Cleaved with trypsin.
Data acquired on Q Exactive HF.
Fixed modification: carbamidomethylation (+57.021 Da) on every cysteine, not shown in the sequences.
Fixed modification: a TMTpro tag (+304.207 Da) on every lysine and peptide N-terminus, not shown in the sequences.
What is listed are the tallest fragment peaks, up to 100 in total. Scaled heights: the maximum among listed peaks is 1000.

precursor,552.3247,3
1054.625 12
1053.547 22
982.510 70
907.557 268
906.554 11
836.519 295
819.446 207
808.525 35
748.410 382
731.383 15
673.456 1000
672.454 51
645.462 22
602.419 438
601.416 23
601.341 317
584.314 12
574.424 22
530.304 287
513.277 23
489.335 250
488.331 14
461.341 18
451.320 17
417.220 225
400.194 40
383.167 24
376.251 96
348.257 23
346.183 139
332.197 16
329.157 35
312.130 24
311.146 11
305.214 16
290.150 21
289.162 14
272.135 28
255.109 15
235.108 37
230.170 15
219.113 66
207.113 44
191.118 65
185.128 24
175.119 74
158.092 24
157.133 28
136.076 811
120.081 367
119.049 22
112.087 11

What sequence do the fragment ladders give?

Neutral precursor mass: 1653.952 Da, from m/z 552.3247 at charge 3+.

y fragments, read from the C-terminus, starting with one water and one proton (19.018):
y1 175.119: +156.101 = R
y2 289.162: +114.043 = N
y3 346.183: +57.021 = G
y4 417.220: +71.037 = A
y5 530.304: +113.084 = L/I
y6 601.341: +71.037 = A
y7 748.410: +147.069 = F
y8 819.446: +71.036 = A
y9 982.510: +163.064 = Y
y10 1053.547: +71.037 = A
From the last y ion to the intact peptide (MH+): 601.41 = an unresolved gap

b-ion ladder, read starting at the N-terminus, from a single proton (1.007):
b1 376.251: +375.244 = A with the terminal +304.21
b2 489.335: +113.084 = L/I
b3 602.419: +113.084 = L/I
b4 673.456: +71.037 = A
b5 836.519: +163.063 = Y
b6 907.557: +71.038 = A
b7 1054.625: +147.068 = F

Matched peptide: ALLAYAFALAGNR. Calculated mass: 1653.953 Da. These steps cannot tell L from I.

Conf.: 0.99
Interpreted peaks: 673.456 = b4 | 136.076 = immonium Y | 602.419 = b3 | 748.410 = y7 | 120.081 = immonium F | 601.341 = y6 | 836.519 = b5 | 530.304 = y5 | 907.557 = b6 | 489.335 = b2 | 417.220 = y4 | 819.446 = y8 | 346.183 = y3 | 376.251 = b1 | 175.119 = y1 | 982.510 = y9 | 219.113 = int. AF | 191.118 = int. AF-CO | 207.113 = int. AY-CO | 400.194 = y4-NH3 | 235.108 = int. AY | 808.525 = a5 | 329.157 = y3-NH3 | 157.133 = int. LA-CO | 272.135 = y2-NH3 | 185.128 = int. LA | 158.092 = y1-NH3 | 513.277 = y5-NH3 | 348.257 = a1 | 1053.547 = y10 | 645.462 = a4 | 574.424 = a3 | 290.150 = int. AFA | 461.341 = a2 | 332.197 = int. FAL | 305.214 = cleaved tag | 731.383 = y7-NH3 | 289.162 = y2 | 1054.625 = b7 | 584.314 = y6-NH3 | 112.087 = immonium R-NH3